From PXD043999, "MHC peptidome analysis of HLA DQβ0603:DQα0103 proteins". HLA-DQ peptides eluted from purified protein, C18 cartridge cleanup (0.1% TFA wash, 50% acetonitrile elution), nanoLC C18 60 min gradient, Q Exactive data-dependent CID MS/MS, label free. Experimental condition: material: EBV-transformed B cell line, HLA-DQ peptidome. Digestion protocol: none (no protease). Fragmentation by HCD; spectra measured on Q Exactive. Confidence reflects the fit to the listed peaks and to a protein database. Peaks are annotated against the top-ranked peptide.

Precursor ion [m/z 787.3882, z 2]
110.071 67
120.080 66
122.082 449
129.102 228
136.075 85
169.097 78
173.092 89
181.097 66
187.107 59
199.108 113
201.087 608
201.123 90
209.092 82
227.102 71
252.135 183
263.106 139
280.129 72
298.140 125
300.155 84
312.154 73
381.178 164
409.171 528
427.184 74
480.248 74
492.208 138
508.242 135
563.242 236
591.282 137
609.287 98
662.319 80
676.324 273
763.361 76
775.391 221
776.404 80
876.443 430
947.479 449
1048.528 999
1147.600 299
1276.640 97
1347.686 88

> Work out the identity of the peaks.
PA internal = 169.097 | TA internal = 173.092 | a2 = 199.108 | AE internal = 201.087 | VT internal = 201.123 | b2-H2O = 209.092 | b2 = 227.102 | b3-H2O = 280.129 | b3 = 298.140 | AEV internal = 300.155 | b4-H2O = 409.171 | b4 = 427.184 | y4 = 492.208 | b5-H2O = 508.242 | y5 = 563.242 | b6-H2O = 609.287 | y6 = 676.324 | y7 = 775.391 | y8 = 876.443 | y9 = 947.479 | y10 = 1048.528 | y11 = 1147.600 | y12 = 1276.640 | y13 = 1347.686

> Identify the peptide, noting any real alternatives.
EPAEVTATVLASRDD (99%)

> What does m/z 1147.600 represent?
m/z 1147.600 is assigned as y11, that is, the last 11 residues (VTATVLASRDD), charge 1+.

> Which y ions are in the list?
y4, y5, y6, y7, y8, y9, y10, y11, y12 and y13.